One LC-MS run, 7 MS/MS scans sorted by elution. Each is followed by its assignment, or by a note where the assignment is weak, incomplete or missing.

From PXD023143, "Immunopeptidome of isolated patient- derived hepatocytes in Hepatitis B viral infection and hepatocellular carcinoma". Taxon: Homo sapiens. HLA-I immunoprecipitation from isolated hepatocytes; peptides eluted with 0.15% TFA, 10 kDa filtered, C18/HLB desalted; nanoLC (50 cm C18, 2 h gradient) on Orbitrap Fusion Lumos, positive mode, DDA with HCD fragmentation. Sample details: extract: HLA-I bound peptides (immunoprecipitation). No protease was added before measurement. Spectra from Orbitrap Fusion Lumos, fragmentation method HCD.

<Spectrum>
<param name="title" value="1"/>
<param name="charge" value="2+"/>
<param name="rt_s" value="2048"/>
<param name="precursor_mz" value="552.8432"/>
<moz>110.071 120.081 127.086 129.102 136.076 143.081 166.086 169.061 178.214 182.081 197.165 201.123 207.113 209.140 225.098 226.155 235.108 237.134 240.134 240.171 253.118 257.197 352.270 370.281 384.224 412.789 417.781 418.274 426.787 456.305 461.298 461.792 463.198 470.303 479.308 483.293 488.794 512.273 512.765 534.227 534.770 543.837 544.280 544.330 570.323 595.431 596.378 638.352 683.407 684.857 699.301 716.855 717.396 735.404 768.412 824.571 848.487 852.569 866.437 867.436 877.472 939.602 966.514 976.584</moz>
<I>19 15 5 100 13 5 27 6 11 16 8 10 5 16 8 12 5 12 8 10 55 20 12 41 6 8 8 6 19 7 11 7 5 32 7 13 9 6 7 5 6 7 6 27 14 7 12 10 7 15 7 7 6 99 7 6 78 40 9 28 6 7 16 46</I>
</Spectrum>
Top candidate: KKLPKGTVSF, very strong
Marked peaks:
120.081: immonium F
166.086: y1
201.123: int TV
226.155: int PK
235.108: y2-H2O
240.171: b2-NH3
253.118: y2
257.197: b2
352.270: b3-H2O
370.281: b3
384.224: int PKGT
417.781: b8-H2O(2+)
418.274: b8-NH3(2+)
426.787: b8(2+)
461.298: b9-H2O(2+)
461.792: b9-NH3(2+)
470.303: b9(2+)
483.293: int PKGTV
488.794: y9(2+)
543.837: p-H2O(2+)
544.330: p-NH3(2+)
570.323: int PKGTVS
595.431: b5
638.352: y6
717.396: y7-H2O
735.404: y7
824.571: a8
848.487: y8
852.569: b8
939.602: b9
976.584: y9

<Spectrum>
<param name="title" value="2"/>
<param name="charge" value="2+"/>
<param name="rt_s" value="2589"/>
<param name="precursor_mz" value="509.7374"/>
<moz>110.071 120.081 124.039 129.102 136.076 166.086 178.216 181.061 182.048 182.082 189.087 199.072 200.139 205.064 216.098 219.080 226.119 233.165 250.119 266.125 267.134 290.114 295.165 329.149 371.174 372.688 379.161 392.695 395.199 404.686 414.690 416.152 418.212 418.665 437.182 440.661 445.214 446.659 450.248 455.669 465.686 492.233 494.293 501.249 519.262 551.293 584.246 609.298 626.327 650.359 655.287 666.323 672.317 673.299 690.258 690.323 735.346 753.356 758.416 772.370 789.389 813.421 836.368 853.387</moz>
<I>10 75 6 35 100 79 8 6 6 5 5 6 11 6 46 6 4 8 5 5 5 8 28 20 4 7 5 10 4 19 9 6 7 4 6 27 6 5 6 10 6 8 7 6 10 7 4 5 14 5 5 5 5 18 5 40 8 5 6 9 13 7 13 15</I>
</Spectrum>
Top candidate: AKM[Oxidation]ATGNYF, very strong
Marked peaks:
120.081: immonium F
136.076: immonium Y
166.086: y1
200.139: b2
219.080: int M[Oxidation]A
329.149: y2
418.212: b4
501.249: b5-H2O
519.262: b5
626.327: b7-CH4SO
672.317: b7-H2O
673.299: b7-NH3
690.323: b7
789.389: b8-CH4SO
836.368: b8-NH3
853.387: b8

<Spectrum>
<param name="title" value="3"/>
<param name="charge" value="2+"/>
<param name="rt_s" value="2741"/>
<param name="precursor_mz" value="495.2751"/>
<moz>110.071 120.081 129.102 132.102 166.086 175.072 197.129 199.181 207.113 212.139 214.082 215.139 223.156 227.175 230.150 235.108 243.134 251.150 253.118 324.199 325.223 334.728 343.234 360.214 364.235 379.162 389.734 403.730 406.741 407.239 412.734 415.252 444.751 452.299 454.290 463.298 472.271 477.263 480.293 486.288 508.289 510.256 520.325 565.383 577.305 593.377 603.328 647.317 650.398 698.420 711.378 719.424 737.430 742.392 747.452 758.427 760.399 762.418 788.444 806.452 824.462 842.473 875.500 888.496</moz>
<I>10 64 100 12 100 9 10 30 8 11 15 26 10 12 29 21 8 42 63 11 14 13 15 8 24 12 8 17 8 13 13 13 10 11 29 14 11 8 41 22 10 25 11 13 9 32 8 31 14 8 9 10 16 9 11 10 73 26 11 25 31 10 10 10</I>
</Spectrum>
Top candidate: TKIHIGSSF, very strong
Marked peaks:
110.071: immonium H
120.081: immonium F
166.086: y1
175.072: int SS
212.139: b2-H2O
223.156: int IH-CO
230.150: b2
235.108: y2-H2O
251.150: int IH
253.118: y2
325.223: b3-H2O
343.234: b3
360.214: b7-H2O(2+)
364.235: int IHI
379.162: y4-H2O
403.730: b8-H2O(2+)
412.734: b8(2+)
444.751: y8(2+)
452.299: a4
480.293: b4
510.256: y5
565.383: a5
593.377: b5
647.317: y6
650.398: b6
719.424: b7-H2O
737.430: b7
742.392: y7-H2O
760.399: y7
806.452: b8-H2O
824.462: b8
888.496: y8

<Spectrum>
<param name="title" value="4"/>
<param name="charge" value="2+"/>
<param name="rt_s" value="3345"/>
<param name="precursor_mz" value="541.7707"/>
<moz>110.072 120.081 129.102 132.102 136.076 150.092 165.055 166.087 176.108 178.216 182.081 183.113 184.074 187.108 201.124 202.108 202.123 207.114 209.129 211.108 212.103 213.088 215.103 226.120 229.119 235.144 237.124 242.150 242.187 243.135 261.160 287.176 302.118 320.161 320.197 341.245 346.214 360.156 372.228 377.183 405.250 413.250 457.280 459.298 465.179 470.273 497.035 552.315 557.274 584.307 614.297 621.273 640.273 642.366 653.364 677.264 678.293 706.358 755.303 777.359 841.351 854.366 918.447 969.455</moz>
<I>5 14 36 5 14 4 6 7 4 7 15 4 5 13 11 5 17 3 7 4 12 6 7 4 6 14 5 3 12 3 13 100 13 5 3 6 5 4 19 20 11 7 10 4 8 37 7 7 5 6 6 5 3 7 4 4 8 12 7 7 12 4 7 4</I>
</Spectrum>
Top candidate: LKYPGM[Oxidation]PNF, very strong
Marked peaks:
120.081: immonium F
136.076: immonium Y
166.087: y1
242.187: b2
360.156: y3-NH3
377.183: y3
405.250: b3
614.297: y6-CH4SO
642.366: b6-CH4SO
678.293: y6
706.358: b6
777.359: y7-CH4SO
841.351: y7
969.455: y8

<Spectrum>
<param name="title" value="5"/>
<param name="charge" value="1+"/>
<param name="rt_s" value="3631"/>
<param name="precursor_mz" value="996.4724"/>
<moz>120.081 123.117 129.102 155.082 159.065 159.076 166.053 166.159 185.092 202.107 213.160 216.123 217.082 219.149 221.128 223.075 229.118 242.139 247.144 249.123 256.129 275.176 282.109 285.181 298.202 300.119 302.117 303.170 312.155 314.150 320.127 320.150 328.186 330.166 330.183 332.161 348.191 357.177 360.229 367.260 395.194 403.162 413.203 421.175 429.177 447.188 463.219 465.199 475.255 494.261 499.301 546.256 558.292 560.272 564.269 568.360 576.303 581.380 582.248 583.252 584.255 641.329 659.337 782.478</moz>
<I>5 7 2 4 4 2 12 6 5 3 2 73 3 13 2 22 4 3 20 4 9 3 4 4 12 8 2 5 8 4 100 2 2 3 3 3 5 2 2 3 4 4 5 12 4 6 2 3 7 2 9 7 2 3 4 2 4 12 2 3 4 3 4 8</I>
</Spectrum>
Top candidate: FVIDTTPGM[Oxidation], very strong
Marked peaks:
120.081: immonium F
155.082: int PG
159.076: y2-CH4SO
166.053: y1
213.160: int VI
217.082: int DT
219.149: a2
223.075: y2
229.118: int ID
247.144: b2
256.129: y3-CH4SO
302.117: y3-H2O
312.155: int IDT-H2O
320.127: y3
328.186: int VID
330.166: int IDT
357.177: y4-CH4SO
360.229: b3
403.162: y4-H2O
421.175: y4
475.255: b4
558.292: b5-H2O
576.303: b5
659.337: b6-H2O

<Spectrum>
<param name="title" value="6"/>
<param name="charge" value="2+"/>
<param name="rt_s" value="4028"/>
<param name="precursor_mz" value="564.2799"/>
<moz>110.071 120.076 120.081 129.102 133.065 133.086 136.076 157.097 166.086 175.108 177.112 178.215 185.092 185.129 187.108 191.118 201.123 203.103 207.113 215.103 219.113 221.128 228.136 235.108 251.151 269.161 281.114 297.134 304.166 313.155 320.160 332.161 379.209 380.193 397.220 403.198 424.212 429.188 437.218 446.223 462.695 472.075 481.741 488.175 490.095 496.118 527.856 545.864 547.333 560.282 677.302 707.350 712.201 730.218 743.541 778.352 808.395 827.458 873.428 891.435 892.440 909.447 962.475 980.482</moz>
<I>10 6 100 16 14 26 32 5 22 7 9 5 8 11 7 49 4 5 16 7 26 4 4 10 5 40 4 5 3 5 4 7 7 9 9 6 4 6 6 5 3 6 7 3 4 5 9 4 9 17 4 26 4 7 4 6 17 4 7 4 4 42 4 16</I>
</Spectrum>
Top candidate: FATTFYQHL, very strong
Marked peaks:
110.071: immonium H
120.081: immonium F
136.076: immonium Y
175.108: int TT-CO
185.092: int TT-H2O
191.118: a2
203.103: int TT
219.113: b2
251.151: y2-H2O
269.161: y2
320.160: b3
379.209: y3-H2O
380.193: y3-NH3
397.220: y3
403.198: b4-H2O
429.188: int YQH
446.223: y7-H2O(2+)
481.741: y8-H2O(2+)
560.282: y4
707.350: y5
808.395: y6
891.435: y7-H2O
892.440: y7-H2O M+1
909.447: y7
962.475: y8-H2O
980.482: y8

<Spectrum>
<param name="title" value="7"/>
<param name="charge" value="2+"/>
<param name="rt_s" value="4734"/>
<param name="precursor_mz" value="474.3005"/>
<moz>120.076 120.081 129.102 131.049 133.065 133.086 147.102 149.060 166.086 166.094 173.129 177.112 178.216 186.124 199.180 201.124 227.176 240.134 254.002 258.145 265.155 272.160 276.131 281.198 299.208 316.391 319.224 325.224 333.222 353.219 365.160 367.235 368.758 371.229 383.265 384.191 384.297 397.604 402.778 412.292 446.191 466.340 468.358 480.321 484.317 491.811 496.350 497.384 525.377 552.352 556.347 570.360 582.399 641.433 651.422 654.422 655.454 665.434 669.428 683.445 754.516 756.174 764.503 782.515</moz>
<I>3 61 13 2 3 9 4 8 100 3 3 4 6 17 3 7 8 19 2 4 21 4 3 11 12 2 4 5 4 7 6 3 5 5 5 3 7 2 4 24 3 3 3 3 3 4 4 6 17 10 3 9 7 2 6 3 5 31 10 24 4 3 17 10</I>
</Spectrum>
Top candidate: GKLLIGTVF, weak or GKILIGTVF, weak
Mass alone cannot separate the I and L versions.
Marked peaks (best match):
120.081: immonium F
166.086: y1
173.129: int TV-CO
186.124: b2
199.180: int LL-CO
201.124: int TV
227.176: int LL
240.134: int GTV-H2O
258.145: int GTV
265.155: y2
272.160: int IGT
281.198: b3-H2O
299.208: b3
333.222: b7-H2O(2+)
371.229: int IGTV
384.297: a4
412.292: b4
468.358: int KLLI
497.384: a5
525.377: b5
582.399: b6
655.454: a7
665.434: b7-H2O
683.445: b7
754.516: a8
764.503: b8-H2O
782.515: b8